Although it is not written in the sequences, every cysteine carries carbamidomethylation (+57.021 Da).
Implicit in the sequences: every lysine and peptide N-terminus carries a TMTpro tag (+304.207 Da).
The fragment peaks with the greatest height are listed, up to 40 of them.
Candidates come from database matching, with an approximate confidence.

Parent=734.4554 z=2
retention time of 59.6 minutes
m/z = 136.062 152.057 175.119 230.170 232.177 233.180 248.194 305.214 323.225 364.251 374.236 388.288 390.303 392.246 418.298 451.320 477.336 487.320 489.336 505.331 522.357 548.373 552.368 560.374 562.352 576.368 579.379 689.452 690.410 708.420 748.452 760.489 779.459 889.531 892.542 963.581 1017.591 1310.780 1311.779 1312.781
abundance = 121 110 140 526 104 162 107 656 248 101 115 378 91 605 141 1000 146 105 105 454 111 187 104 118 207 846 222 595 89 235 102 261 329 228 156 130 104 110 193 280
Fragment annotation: 451.320 y1 | 708.420 y3 | 779.459 y4 | 892.542 y5 | 963.581 y6 | 392.246 b1 | 505.331 b2 | 576.368 b3 | 689.452 b4 | 760.489 b5 | 1017.591 b7 | 562.352 y2-H2O | 690.410 y3-H2O | 487.320 b2-H2O | 364.251 a1 | 477.336 a2 | 548.373 a3 | 305.214 whole tag
Assignment: SLALAQEK
Conf.: 0.70
Lower-ranked matches: none
Observed mass: 1466.896 Da

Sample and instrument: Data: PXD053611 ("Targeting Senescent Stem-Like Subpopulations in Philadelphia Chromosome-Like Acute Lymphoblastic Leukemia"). The biological material was derived from Mus musculus. The study looks for mechanisms of therapeutic escape in CRLF2-rearranged Ph-like acute lymphoblastic leukemia patient-derived xenografts treated in vivo with the JAK inhibitor ruxolitinib. Leukemia cells harvested at five treatment timepoints from two xenograft models were combined in one TMT16 phosphoproteomics pool. The pool was fractionated, and each run is one fraction. Conditions of this sample: run type: fraction series; material: leukemia cells from xenograft; health: CRLF2-rearranged Ph-like B-cell acute lymphoblastic leukemia; treatment: ruxolitinib in vivo; extract: TiO2 phosphopeptide enrichment; mixed channels: ruxolitinib 0, 3, 7, 28, 56 days in two xenograft models; fraction: 14. enzyme=trypsin. Spectra were acquired by HCD fragmentation; the instrument was Q Exactive HF.